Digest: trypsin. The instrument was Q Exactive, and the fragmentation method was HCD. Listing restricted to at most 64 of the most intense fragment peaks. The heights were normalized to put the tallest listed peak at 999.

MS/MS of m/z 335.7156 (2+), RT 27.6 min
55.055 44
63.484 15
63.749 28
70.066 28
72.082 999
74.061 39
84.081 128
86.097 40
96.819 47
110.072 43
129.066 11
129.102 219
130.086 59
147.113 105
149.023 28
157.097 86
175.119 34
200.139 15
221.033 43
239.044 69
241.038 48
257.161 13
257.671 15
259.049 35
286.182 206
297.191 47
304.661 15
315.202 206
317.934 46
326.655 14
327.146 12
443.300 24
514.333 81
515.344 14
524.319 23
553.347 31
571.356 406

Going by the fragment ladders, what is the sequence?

The precursor appears at m/z 335.7156 with charge 2+; its neutral mass is 669.417 Da.

The y ladder begins at 19.018 (water plus a proton) and is read from the C-terminus:
y1 147.113: +128.095 = K
y3 315.202: +168.089 = a gap, perhaps A + P
y4 443.300: +128.098 = K
y5 514.333: +71.033 = A
y6 571.356: +57.023 = G
From the end of the y ladder to the whole peptide (MH+): 99.07 = V

The b ions, taken from the N-terminus, build up from a proton (1.007):
b? 157.097: +156.090 = a gap, perhaps R, or G + V
b? 524.319: +367.222 = a gap (residues unknown)
Beyond the last b ion, up to the whole peptide (MH+, less water): 128.09 = K

Together the steps give VGAK<168.089>K, with each open stretch written as its mass.

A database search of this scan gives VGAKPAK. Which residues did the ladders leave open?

- PA: calculated 168.090, observed 168.089
Calculated mass 669.417 Da; observed 669.417 Da.

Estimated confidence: very high
Fragment assignments:
147.113	y1 +K
315.202	y3 +PA
443.300	y4 +K
514.333	y5 +A
257.671	y5^2
571.356	y6 +G
286.182	y6^2
157.097	b2 +VG
524.319	b6
130.086	y1-NH3
297.191	y3-H2O
129.102	a2
200.139	a3
129.066	int. GA
257.161	int. GAK
70.066	immonium P
72.082	immonium V
84.081	immonium K-NH3